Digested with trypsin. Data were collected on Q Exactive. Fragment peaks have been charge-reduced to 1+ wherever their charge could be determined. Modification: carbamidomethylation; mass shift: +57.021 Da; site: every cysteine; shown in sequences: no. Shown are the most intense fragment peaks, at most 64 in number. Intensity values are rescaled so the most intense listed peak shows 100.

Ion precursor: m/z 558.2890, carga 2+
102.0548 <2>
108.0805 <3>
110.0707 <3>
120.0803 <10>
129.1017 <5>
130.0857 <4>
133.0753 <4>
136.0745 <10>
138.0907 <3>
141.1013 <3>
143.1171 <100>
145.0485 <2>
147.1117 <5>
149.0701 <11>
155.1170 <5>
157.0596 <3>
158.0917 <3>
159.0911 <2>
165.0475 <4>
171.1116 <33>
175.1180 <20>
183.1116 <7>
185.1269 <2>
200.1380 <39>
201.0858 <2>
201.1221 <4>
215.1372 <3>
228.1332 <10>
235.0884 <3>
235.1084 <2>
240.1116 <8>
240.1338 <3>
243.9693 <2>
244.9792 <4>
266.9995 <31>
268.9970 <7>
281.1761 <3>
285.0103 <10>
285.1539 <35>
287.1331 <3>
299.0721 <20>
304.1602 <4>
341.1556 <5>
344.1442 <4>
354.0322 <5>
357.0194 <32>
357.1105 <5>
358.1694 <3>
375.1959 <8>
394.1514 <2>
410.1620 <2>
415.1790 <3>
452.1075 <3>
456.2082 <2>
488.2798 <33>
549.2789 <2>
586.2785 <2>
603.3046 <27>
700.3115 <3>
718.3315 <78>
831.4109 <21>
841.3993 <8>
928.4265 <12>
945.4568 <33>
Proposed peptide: GINIDDLAER - 99%
Intensity explained: 66%
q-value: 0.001
Precursor neutral mass: 1114.563 Da
Residues the ladder does not order: G1-I2
Peaks accounted for:
y1: 175.1180
y2: 304.1602
y3: 375.1959
y4: 488.2798
y5: 603.3046
y6: 718.3315
y7: 831.4109
y8: 945.4568
b2: 171.1116
b3: 285.1539
y1-17: 158.0917
y2-17: 287.1331
y3-17: 358.1694
y5-17: 586.2785
y8-17: 928.4265
a2: 143.1171
precursor-18^2+: 549.2789
internal LA: 185.1269
internal IN-28: 200.1380
internal AE: 201.0858
internal IN: 228.1332
internal IDD: 344.1442
internal DDLA: 415.1790
immonium E: 102.0548